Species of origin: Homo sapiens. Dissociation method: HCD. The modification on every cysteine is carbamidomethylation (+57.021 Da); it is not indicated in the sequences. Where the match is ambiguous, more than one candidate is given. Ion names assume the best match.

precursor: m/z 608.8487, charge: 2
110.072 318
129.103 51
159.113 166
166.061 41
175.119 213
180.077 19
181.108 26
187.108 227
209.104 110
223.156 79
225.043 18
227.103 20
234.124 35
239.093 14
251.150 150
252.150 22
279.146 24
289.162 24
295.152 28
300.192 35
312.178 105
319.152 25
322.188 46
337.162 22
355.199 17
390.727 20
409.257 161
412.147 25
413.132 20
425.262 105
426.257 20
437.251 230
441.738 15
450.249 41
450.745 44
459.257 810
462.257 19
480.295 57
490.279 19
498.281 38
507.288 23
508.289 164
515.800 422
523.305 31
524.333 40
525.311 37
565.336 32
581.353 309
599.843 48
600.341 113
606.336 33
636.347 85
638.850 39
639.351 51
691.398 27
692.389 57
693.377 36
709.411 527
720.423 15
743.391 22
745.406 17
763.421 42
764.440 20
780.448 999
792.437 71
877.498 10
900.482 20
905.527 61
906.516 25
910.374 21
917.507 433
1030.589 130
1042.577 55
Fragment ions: 175.119 -> y1; 312.178 -> y2; 425.262 -> y3; 524.333 -> y4; 581.353 -> y5; 709.411 -> y6; 780.448 -> y7; 390.727 -> y7^2+; 917.507 -> y8; 459.257 -> y8^2+; 1030.589 -> y9; 515.800 -> y9^2+; 565.336 -> y10^2+; 187.108 -> b2; 300.192 -> b3; 437.251 -> b4; 508.289 -> b5; 636.347 -> b6; 792.437 -> b8; 905.527 -> b9; 1042.577 -> b10; 295.152 -> y2-NH3; 692.389 -> y6-NH3; 763.421 -> y7-NH3; 900.482 -> y8-NH3; 450.745 -> y8-NH3^2+; 507.288 -> y9-NH3^2+; 490.279 -> b5-H2O; 159.113 -> a2; 409.257 -> a4; 480.295 -> a5; 764.440 -> a8; 599.843 -> prec-H2O^2+; 600.341 -> prec-NH3^2+; 181.108 -> HA-CO internal; 209.104 -> HA internal; 223.156 -> LH-CO internal; 251.150 -> LH internal; 322.188 -> LHA internal; 337.162 -> HAQ internal; 450.249 -> LHAQ internal; 110.072 -> immonium H
Proposed peptide: SVLHAQGVIHR
Posterior probability: 0.99
Mods: none
Elemental formula: C53H89N19O14
Precursor mass error: -0.7 ppm
Matched intensity: 89%
Bonds covered: 10 of 10
Observed mass: 1215.683 Da
Residues whose order the peaks leave open: none